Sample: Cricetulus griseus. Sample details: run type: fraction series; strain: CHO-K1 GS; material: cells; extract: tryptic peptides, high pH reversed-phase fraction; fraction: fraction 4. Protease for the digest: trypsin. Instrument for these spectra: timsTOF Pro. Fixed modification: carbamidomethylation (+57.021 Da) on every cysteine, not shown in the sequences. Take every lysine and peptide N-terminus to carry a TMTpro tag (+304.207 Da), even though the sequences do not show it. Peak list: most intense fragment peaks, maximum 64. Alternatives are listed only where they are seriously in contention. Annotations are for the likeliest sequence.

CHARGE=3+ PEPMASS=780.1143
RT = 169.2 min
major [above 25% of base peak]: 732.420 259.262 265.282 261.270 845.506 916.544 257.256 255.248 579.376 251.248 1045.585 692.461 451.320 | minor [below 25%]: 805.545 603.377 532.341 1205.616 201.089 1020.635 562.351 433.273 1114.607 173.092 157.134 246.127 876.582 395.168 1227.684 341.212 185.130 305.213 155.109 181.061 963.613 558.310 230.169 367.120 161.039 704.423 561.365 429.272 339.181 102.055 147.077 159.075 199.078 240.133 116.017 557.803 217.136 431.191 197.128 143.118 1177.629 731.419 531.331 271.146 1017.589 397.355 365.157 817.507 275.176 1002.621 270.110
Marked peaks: 451.32: y1 +K, 579.38: y2 +Q, 692.46: y3 +I, 805.55: y4 +L, 876.58: y5 +A, 963.61: y6 +S, 1020.64: y7 +G, 433.27: b1 +Q, 532.34: b2 +V, 603.38: b3 +A, 732.42: b4 +E, 845.51: b5 +L, 916.54: b6 +A, 1045.59: b7 +E, 1205.62: b8 +C, 561.37: y2-H2O, 562.35: y2-NH3, 1002.62: y7-H2O, 704.42: a4, 817.51: a5, 1017.59: a7, 157.13: internal LA-CO, 159.08: internal SA, 185.13: internal LA, 102.06: immonium E, 305.21: whole tag
Interpretation: QVAELAECIGSALIQK (very strong)
Modified residues: only the fixed ones; Bond coverage: 15 of 15; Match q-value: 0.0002; Observed mass: 2337.321 Da